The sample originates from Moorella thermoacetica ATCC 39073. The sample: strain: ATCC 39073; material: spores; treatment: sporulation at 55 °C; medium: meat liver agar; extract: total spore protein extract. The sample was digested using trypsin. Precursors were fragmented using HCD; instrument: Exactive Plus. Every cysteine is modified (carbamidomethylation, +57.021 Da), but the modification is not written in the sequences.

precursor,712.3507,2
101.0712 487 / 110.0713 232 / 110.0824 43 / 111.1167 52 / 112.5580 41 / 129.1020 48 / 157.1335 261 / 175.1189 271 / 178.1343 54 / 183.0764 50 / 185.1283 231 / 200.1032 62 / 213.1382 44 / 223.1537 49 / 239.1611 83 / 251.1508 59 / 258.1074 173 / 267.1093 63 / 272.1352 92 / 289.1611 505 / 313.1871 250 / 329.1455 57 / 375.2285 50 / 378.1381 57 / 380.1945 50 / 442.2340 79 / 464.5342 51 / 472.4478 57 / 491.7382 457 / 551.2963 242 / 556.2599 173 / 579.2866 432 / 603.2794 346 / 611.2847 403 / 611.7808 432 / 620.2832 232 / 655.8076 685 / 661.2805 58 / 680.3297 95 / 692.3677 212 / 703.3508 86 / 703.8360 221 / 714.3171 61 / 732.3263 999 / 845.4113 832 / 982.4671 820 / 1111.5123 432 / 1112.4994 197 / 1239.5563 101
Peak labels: [(175.1189, "y1"), (289.1611, "y2"), (603.2794, "y5"), (732.3263, "y6"), (845.4113, "y7"), (982.4671, "y8"), (491.7382, "y8(2+)"), (1111.5123, "y9"), (556.2599, "y9(2+)"), (620.2832, "y10(2+)"), (655.8076, "y11(2+)"), (185.1283, "b2"), (313.1871, "b3"), (442.2340, "b4"), (579.2866, "b5"), (692.3677, "b6"), (272.1352, "y2-NH3"), (714.3171, "y6-H2O"), (611.2847, "y10-H2O(2+)"), (611.7808, "y10-NH3(2+)"), (157.1335, "a2"), (551.2963, "a5"), (703.3508, "precursor-H2O(2+)"), (703.8360, "precursor-NH3(2+)"), (200.1032, "int. AQ"), (223.1537, "int. HI-CO"), (251.1508, "int. HI"), (258.1074, "int. QE"), (267.1093, "int. EH"), (329.1455, "int. AQE"), (380.1945, "int. EHI"), (101.0712, "imm. Q"), (110.0713, "imm. H")]
Peptide: IAQEHIENAENR (99%)
Mods: none; Chemical formula: C58H94N20O22; Calculated monoisotopic mass: 1422.6852 Da; Precursor error: +1.2 ppm; Intensity explained: 90%; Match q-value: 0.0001; Precursor neutral mass: 1422.687 Da; Order not fixed by the main ion series: N8-E10